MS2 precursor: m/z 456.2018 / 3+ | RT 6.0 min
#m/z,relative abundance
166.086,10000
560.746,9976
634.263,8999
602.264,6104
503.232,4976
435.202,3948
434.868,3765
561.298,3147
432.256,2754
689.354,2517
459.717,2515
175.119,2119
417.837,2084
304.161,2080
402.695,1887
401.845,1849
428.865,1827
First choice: VM[Oxidation]DSNDQEKER (very high)
Modifications: oxidation on M2
Calculated monoisotopic mass: 1365.5831 Da
Mass error: +0.4 ppm
Backbone bonds with an ion: 10 of 10
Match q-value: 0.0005
Observed mass: 1365.584 Da
Stretches of unproven order: none
Annotation:
y1: 175.119
y2: 304.161
y6 2+: 402.695
y3: 432.256
precursor-CH4SO 3+: 434.868
precursor-CH4SO 3+ isotope: 435.202
y7 2+: 459.717
y8 2+: 503.232
y9 2+: 560.746
y4: 561.298
y10-CH4SO 2+: 602.264
y10 2+: 634.263
y5: 689.354

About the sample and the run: Conditions of this sample: material: biological traces on historical clothing; extract: SDS-PAGE single band, trypsin digest. The digesting enzyme was trypsin. For these measurements the instrument was Orbitrap Astral.